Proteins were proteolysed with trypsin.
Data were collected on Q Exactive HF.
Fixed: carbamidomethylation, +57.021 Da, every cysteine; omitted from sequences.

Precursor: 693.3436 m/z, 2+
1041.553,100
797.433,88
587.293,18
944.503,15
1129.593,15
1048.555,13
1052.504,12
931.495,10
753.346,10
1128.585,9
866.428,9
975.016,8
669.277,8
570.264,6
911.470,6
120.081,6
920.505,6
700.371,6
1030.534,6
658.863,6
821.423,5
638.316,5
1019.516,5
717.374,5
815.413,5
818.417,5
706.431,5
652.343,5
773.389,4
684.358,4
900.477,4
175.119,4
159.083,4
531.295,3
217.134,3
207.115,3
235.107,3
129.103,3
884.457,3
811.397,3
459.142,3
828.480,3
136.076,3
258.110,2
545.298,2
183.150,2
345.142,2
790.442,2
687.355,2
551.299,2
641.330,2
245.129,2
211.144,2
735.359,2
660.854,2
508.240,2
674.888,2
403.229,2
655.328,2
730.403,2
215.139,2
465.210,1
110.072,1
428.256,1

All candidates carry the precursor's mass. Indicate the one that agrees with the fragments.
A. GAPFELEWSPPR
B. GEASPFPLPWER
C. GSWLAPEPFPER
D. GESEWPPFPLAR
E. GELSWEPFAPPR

Answer: B
The number of matched b and y ions is 2 for A, 8 for B, 1 for C, 1 for D and 1 for E.

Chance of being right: 0.90
Ion assignments:
ion	m/z
F immonium	120.08
y1+	175.12
internal PL-CO	183.15
internal PL	211.14
internal PF-CO	217.13
internal PF	245.13
b3+	258.11
b4+	345.14
y4-NH3+	570.26
y4+	587.29
y6+	797.43
y7+	944.50
y8+	1041.55
y9+	1128.59